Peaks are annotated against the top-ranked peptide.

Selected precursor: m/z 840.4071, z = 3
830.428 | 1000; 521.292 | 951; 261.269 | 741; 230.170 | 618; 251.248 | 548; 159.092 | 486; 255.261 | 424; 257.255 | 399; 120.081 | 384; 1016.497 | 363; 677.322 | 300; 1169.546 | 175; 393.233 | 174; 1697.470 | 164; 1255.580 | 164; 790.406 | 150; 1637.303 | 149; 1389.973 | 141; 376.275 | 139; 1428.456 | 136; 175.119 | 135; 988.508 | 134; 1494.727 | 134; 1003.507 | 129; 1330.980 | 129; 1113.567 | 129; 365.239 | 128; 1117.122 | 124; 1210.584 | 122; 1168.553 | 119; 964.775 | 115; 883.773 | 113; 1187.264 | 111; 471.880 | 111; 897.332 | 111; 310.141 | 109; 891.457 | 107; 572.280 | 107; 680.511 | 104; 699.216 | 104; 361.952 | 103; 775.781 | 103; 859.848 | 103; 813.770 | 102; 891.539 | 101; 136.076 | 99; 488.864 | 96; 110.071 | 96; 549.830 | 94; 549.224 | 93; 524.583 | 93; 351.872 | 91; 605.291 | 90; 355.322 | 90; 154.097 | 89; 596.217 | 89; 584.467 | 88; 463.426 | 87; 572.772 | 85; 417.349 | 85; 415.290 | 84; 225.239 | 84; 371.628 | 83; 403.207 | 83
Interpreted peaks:
y1 +R 175.119
y6 677.322
y7 +I 790.406
y8 +T 891.457
y10 +NY 1168.553
y11 +S 1255.580
b1 +(tmt)-Y 393.233
b2 +Q 521.292
b5 +PPD 830.428
b6 +W 1016.497
y5-H2O 572.280
a1 365.239
a6 988.508
internal PPD 310.141
F immonium 120.081
Y immonium 136.076
W immonium 159.092
cleaved tag 230.170
Interpretation: (tmt)-YQPPDWFTSNYTISTNAER
P(correct): 0.99
Modified residues: a TMT 6/10/11-plex tag on the N-terminus | Chemical formula: C111[13C]4H164N27[15N]O36 | Calculated monoisotopic mass: 2518.1968 Da | Explained intensity: 45% | Bond coverage: 10 of 18 | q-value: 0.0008 | Neutral mass: 2518.199 Da

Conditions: The analysed material came from Mytilus galloprovincialis. The sample: run type: fraction series; material: gills; mixed conditions: control, solvent control (acetone) and TDCPP 10 µg/L at 7 and 28 days; extract: high pH reversed-phase peptide fraction; fraction: fraction 6. The enzyme used for digestion was trypsin. These spectra were measured on LTQ Orbitrap Elite.